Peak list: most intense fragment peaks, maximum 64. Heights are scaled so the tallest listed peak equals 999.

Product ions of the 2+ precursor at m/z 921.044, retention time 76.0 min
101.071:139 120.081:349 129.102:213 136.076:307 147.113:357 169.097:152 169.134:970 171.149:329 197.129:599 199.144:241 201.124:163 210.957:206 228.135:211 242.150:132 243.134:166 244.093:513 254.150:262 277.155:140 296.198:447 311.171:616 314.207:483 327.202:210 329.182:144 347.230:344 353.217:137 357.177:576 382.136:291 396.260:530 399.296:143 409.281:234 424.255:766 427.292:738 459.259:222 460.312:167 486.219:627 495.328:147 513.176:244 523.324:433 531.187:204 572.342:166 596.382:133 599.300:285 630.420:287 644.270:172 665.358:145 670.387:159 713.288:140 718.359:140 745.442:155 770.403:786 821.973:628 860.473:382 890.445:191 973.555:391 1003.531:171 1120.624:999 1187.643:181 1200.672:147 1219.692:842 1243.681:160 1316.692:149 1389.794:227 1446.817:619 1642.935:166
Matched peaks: 147.113 (y1 +K), 347.230 (y3 +SL), 460.312 (y4 +I), 630.420 (y6 +GL), 745.442 (y7 +D), 860.473 (y8 +D), 973.555 (y9 +I), 1120.624 (y10 +F), 1219.692 (y11 +V), 1389.794 (y13 +GI), 1446.817 (y14 +G), 1642.935 (y16 +PV), 821.973 (y16 2+), 199.144 (b2 +VV), 296.198 (b3 +P), 129.102 (y1-H2O), 171.149 (a2), 228.135 (GGI internal), 254.150 (PVG internal), 311.171 (PVGG internal), 314.207 (LIS internal), 327.202 (VGGI internal), 353.217 (VPVG internal), 424.255 (PVGGI internal), 427.292 (LISL internal), 523.324 (PVGGIV internal), 120.081 (F immonium)
Possible identities:
  VVPVGGIVFIDDGLISLK (confident)
Modifications: none; Molecular formula: C87H145N19O24; Theoretical neutral mass: 1840.0710 Da; Matched intensity: 52%; Observed mass: 1840.073 Da

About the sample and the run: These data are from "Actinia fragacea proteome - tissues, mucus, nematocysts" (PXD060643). The sample under study is from Actinia fragacea. Conditions of this sample: extract: SDT buffer protein extract, trypsin digest. The peptides come from proteins digested with trypsin. Instrument used: Q Exactive HF. Fragmentation used: HCD.